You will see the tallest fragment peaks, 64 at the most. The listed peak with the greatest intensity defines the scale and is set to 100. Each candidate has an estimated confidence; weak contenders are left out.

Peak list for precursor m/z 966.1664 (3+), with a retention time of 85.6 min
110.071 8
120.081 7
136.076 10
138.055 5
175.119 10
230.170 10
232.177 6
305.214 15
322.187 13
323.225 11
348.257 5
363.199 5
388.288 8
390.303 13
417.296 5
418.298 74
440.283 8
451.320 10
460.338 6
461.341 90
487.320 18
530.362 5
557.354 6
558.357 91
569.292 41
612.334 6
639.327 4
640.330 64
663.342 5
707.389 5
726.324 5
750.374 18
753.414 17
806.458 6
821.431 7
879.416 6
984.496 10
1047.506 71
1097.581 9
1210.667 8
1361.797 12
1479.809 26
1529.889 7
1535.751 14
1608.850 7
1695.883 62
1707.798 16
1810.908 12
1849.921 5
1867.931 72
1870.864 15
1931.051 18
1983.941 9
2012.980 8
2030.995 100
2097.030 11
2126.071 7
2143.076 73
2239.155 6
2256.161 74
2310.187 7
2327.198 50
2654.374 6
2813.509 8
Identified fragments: {"y1": 175.119, "y3": 363.199, "y7": 663.342, "y8": 750.374, "y9": 879.416, "y11": 1047.506, "y12": 1479.809, "y13": 1608.850, "y14": 1695.883, "y15": 1810.908, "y16": 1867.931, "y17": 2030.995, "b1": 418.298, "b2": 569.292, "b3": 640.330, "b4": 753.414, "y16-18": 1849.921, "y17-18": 2012.980, "y18-18": 2126.071, "y19-18": 2239.155, "y20-18": 2310.187, "a1": 390.303, "a3": 612.334, "internal-K[TMTpro]P": 530.362, "Imm-Y": 136.076, "tag ion": 305.214}
Match: [TMTpro]-LC[Trioxidation]ALLYGDSEK[TMTpro]PAESGGSVTSR (90%)
Chemical formula: C110[13C]14H204N28[15N]4O44S
Error: -0.3 ppm
Intensity explained: 50%
From protein: Glutamate decarboxylase 2 (Gad2, Q05683)
Location: 44-65
Neutral mass: 2895.477 Da

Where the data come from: Sample organism: Rattus norvegicus. The sample: material: hippocampus; time: aged (70 weeks old at start); tmt mix: ethanol gavage and water gavage rats; fraction: 6. Cleaved with trypsin. MS instrument: Q Exactive HF.